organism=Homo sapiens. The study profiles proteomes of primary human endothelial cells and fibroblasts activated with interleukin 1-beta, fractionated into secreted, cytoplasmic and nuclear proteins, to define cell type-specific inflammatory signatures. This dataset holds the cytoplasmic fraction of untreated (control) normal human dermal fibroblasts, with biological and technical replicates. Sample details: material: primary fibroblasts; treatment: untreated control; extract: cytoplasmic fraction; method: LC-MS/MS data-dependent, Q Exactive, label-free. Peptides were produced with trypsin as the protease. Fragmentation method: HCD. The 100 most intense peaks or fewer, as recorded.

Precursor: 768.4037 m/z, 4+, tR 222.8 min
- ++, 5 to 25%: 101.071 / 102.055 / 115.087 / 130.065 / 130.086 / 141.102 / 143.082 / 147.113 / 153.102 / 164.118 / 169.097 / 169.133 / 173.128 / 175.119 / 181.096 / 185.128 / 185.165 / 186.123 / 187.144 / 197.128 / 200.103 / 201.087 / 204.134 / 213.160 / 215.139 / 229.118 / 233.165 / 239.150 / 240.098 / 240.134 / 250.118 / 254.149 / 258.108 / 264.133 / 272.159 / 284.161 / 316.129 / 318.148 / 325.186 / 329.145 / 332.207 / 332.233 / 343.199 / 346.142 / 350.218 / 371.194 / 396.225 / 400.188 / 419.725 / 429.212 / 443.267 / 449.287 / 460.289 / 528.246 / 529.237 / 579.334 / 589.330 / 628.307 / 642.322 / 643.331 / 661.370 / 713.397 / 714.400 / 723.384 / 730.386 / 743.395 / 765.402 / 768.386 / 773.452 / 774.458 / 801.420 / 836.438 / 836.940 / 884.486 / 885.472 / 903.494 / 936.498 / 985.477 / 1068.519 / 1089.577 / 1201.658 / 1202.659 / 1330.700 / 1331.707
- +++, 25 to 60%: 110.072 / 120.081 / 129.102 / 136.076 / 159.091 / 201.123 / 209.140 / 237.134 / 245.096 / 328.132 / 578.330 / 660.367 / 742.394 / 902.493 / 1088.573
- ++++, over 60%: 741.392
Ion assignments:
* 147.113 = y1 +K
* 204.134 = y2 +G
* 332.233 = y3 +K
* 460.289 = y4 +Q
* 589.330 = y5 +E
* 660.367 = y6 +A
* 773.452 = y7 +L
* 902.493 = y8 +E
* 1088.573 = y9 +W
* 1201.658 = y10 +L
* 1330.700 = y11 +E
* 765.402 = y13++ +AQ
* 836.438 = y15++ +AA
* 936.498 = y17++ +SL
* 237.134 = b2 +HV
* 350.218 = b3 +L
* 449.287 = b4 +V
* 578.330 = b5 +E
* 741.392 = b6 +Y
* 419.725 = b7++ +P
* 985.477 = b8 +M(ox)
* 129.102 = y1-H2O
* 130.086 = y1-NH3
* 186.123 = y2-H2O
* 884.486 = y8-H2O
* 885.472 = y8-NH3
* 332.207 = b3-H2O
* 723.384 = b6-H2O
* 1068.519 = b9-H2O
* 209.140 = a2
* 713.397 = a6
* 115.087 = int. AA-CO
* 143.082 = int. AA
* 173.128 = int. LS-CO
* 185.128 = int. LA
* 185.165 = int. VL-CO
* 187.144 = int. TL-CO
* 197.128 = int. TL-H2O
* 200.103 = int. AQ
* 201.087 = int. AE
* 201.123 = int. LS
* 213.160 = int. VL
* 215.139 = int. TL
* 229.118 = int. VE
* 240.098 = int. QE-H2O
* 245.096 = int. PM(ox)
* 254.149 = int. SLA-H2O
* 258.108 = int. QE
* 272.159 = int. SLA
* 316.129 = int. WE
* 328.132 = int. PM(ox)T-H2O
* 329.145 = int. AQE
* 343.199 = int. SLAA
* 346.142 = int. PM(ox)T
* 371.194 = int. QEL
* 429.212 = int. ELW
* 101.071 = imm(Q)
* 102.055 = imm(E)
* 110.072 = imm(H)
* 136.076 = imm(Y)
* 159.091 = imm(W)
* 579.334 = b5 isotope
* 661.370 = y6 isotope
* 714.400 = a6 isotope
* 742.394 = b6 isotope
* 743.395 = b6 2nd isotope
* 774.458 = y7 isotope
* 836.940 = y15++ isotope
* 903.494 = y8 isotope
* 1089.577 = y9 isotope
* 1202.659 = y10 isotope
* 1331.707 = y11 isotope
Top hit: HVLVEYPM(ox)TLSLAAAQELWELAEQKGK
Posterior probability: 0.99
Molecular formula: C139H220N34O42S; Precursor error: +0.4 ppm; Cleavages seen: 21 of 26; Protein: Biliverdin reductase A (BLVRA, P53004); Protein positions: 93-119; Organism: Homo sapiens; Order taken from the database: H1-V2, T9-L10, S11-L12, A15-Q16